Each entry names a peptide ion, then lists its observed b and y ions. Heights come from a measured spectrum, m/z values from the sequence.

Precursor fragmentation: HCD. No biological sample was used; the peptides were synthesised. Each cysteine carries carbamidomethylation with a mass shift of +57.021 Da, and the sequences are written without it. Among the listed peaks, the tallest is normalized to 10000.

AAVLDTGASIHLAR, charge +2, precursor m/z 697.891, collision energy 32
```
143.081: 2000 (b2)
175.119: 1100 (y1)
242.150: 8701 (b3)
246.156: 1400 (y2)
355.234: 700 (b4)
359.240: 1300 (y3)
384.230: 200 (y7++)
412.741: 400 (y8++)
463.264: 1600 (y9++)
470.261: 500 (b5)
496.299: 2400 (y4)
520.778: 1100 (y10++)
571.309: 300 (b6)
577.320: 2400 (y11++)
609.383: 1000 (y5)
626.854: 1000 (y12++)
628.330: 200 (b7)
662.373: 200 (y13++)
696.415: 3000 (y6)
699.367: 200 (b8)
767.452: 1899 (y7)
824.474: 6201 (y8)
925.521: 6602 (y9)
1036.542: 300 (b11)
1040.548: 10000 (y10)
1149.626: 100 (b12)
1153.632: 5000 (y11)
1252.701: 400 (y12)
```

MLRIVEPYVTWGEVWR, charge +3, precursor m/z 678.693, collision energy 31
```
175.119: 1000 (y1)
201.120: 1200 (b3++)
361.198: 800 (y2)
371.718: 200 (b6++)
416.709: 200 (y6++)
420.244: 3301 (b7++)
460.267: 1500 (y3)
501.776: 400 (b8++)
551.310: 700 (b9++)
589.309: 1200 (y4)
601.834: 600 (b10++)
613.385: 900 (b5)
646.331: 10000 (y5)
742.428: 4700 (b6)
832.410: 5898 (y6)
839.481: 600 (b7)
895.473: 200 (y14++)
933.458: 7300 (y7)
1002.544: 7002 (b8)
1032.526: 1700 (y8)
1101.613: 1899 (b9)
1202.660: 1600 (b10)
```

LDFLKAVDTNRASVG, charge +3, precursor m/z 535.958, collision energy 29
```
175.108: 1801 (y2)
229.118: 7002 (b2)
262.140: 200 (y3)
352.688: 200 (y7++)
376.187: 3501 (b3)
451.753: 200 (b8++)
489.278: 1400 (y5)
502.277: 200 (b9++)
559.298: 4900 (b10++)
603.321: 2000 (y6)
615.844: 2500 (y12++)
617.366: 300 (b5)
637.349: 700 (b11++)
672.867: 1200 (b12++)
688.403: 1200 (b6)
689.378: 10000 (y13++)
704.369: 3000 (y7)
716.383: 9600 (b13++)
746.891: 9399 (y14++)
765.917: 1000 (b14++)
787.471: 400 (b7)
819.396: 3401 (y8)
902.498: 500 (b8)
918.464: 2300 (y9)
989.501: 3501 (y10)
1117.589: 900 (b10)
```

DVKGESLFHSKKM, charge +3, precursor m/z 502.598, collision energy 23
```
150.058: 1945 (y1)
215.103: 1668 (b2)
278.153: 834 (y2)
315.673: 2223 (y5++)
389.207: 1112 (y6++)
489.265: 1945 (y8++)
493.280: 1945 (y4)
507.256: 1668 (b9++)
529.262: 556 (b5)
550.772: 278 (b10++)
553.787: 556 (y9++)
582.298: 7779 (y10++)
614.820: 1390 (b11++)
616.294: 278 (b6)
630.339: 1668 (y5)
646.345: 10000 (y11++)
678.867: 2500 (b12++)
729.378: 1112 (b7)
777.408: 278 (y6)
876.446: 278 (b8)
```

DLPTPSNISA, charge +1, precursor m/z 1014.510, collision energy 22
```
326.171: 100 (b3)
427.219: 300 (b4)
588.299: 8799 (y6)
611.304: 200 (b6)
689.346: 200 (y7)
725.346: 800 (b7)
786.399: 10000 (y8)
838.430: 5298 (b8)
899.483: 200 (y9)
925.463: 1200 (b9)
```

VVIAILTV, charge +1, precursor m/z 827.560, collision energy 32
```
199.144: 2000 (b2)
219.134: 700 (y2)
312.228: 4099 (b3)
332.218: 200 (y3)
383.265: 10000 (b4)
496.349: 4199 (b5)
609.433: 500 (b6)
710.481: 200 (b7)
```

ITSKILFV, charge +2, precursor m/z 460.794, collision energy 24
```
118.086: 2600 (y1)
215.139: 4399 (b2)
265.155: 2700 (y2)
328.721: 200 (b6++)
378.239: 200 (y3)
402.255: 800 (b7++)
404.252: 200 (y7++)
430.266: 700 (b4)
491.323: 200 (y4)
543.350: 1500 (b5)
619.418: 400 (y5)
656.434: 3201 (b6)
706.450: 10000 (y6)
803.503: 4199 (b7)
807.497: 7500 (y7)
```

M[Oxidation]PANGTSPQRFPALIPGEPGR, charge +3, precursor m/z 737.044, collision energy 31
```
175.119: 500 (y1)
245.095: 2300 (b2)
306.659: 2800 (y6++)
316.133: 1300 (b3)
329.193: 2700 (y3)
430.175: 500 (b4)
515.257: 400 (y5)
528.748: 300 (b10++)
602.282: 300 (b11++)
612.310: 10000 (y6)
655.372: 300 (y12++)
686.327: 400 (b13++)
742.869: 700 (b14++)
767.928: 1899 (y14++)
811.444: 1600 (y15++)
838.478: 600 (y8)
861.968: 1100 (y16++)
890.479: 3701 (y17++)
947.500: 5801 (y18++)
983.019: 2800 (y19++)
989.496: 300 (b19++)
1006.568: 1300 (y10)
1031.545: 1700 (y20++)
```

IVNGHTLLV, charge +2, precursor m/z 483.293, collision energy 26
```
118.086: 4299 (y1)
213.160: 4500 (b2)
231.170: 3000 (y2)
311.669: 400 (b6++)
327.203: 300 (b3)
368.211: 1200 (b7++)
424.753: 600 (b8++)
426.751: 200 (y8++)
445.302: 100 (y4)
521.283: 300 (b5)
582.361: 500 (y5)
622.331: 2000 (b6)
639.382: 700 (y6)
735.415: 10000 (b7)
753.425: 8198 (y7)
848.499: 5498 (b8)
852.494: 2700 (y8)
```

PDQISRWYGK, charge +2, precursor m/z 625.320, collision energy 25
```
147.113: 1801 (y1)
204.134: 4399 (y2)
213.087: 2000 (b2)
341.146: 4199 (b3)
349.185: 200 (b6++)
367.198: 1700 (y3)
442.225: 400 (b7++)
454.230: 1100 (b4)
519.280: 10000 (y8++)
523.756: 600 (b8++)
541.262: 200 (b5)
552.267: 500 (b9++)
553.277: 800 (y4)
576.793: 3401 (y9++)
697.363: 1400 (b6)
709.378: 900 (y5)
796.410: 5200 (y6)
883.442: 1600 (b7)
909.494: 2900 (y7)
1037.553: 2300 (y8)
1046.505: 3799 (b8)
1103.527: 2100 (b9)
1152.580: 1899 (y9)
```

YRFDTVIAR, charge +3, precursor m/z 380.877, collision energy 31
```
175.119: 4199 (y1)
180.124: 300 (y3++)
234.124: 300 (b3++)
246.156: 4299 (y2)
320.172: 1200 (b2)
359.240: 10000 (y3)
458.309: 1400 (y4)
467.240: 400 (b3)
582.267: 6499 (b4)
683.315: 3301 (b5)
782.383: 500 (b6)
```

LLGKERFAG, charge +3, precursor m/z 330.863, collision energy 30
```
147.076: 600 (y2)
227.175: 300 (b2)
354.195: 2800 (y6++)
382.706: 6802 (y7++)
439.248: 3000 (y8++)
450.246: 2300 (y4)
579.289: 10000 (y5)
707.383: 2200 (y6)
764.405: 8999 (y7)
```

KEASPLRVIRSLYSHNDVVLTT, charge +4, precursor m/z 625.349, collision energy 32
```
120.066: 1290 (y1)
221.113: 1936 (y2)
334.197: 215 (y3)
579.997: 215 (b15+++)
618.011: 645 (b16+++)
656.353: 10000 (b17+++)
689.376: 4194 (b18+++)
722.399: 1613 (b19+++)
760.094: 215 (b20+++)
869.492: 215 (b15++)
984.026: 323 (b17++)
1033.561: 215 (b18++)
1083.095: 215 (b19++)
```